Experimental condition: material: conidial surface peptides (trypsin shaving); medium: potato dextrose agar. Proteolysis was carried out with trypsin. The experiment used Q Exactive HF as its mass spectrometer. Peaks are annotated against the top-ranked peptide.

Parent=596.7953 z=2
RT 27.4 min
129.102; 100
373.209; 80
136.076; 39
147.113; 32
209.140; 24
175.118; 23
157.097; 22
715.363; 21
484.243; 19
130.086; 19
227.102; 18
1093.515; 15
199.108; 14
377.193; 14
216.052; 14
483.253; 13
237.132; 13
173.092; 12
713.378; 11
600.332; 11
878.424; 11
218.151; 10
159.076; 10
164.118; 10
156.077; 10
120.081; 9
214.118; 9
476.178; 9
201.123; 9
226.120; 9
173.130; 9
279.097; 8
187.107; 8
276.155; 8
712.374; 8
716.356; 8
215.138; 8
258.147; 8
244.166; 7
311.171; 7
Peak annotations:
| m/z | ion |
|---|---|
| 129.102 | a2 |
| 373.209 | y3 |
| 136.076 | Imm-Y |
| 147.113 | y1 |
| 157.097 | b2 |
| 715.363 | y6 |
| 484.243 | y4-NH3 |
| 130.086 | y1-NH3 |
| 227.102 | int. PE |
| 1093.515 | y10 |
| 199.108 | int. PE-CO |
| 483.253 | y4-H2O |
| 600.332 | y5 |
| 878.424 | y7 |
| 159.076 | int. GT |
| 214.118 | b3 |
| 226.120 | int. QP |
| 279.097 | int. YD |
| 276.155 | y2 |
| 258.147 | y2-H2O |
Peptide call: VGGTYDVQPEK
Est. probability: 99%
PTMs: none | Precursor mass error: -0.9 ppm | Matched intensity: 68% | Bond coverage: 9 of 10 | Residues the ladder does not order: V7-Q8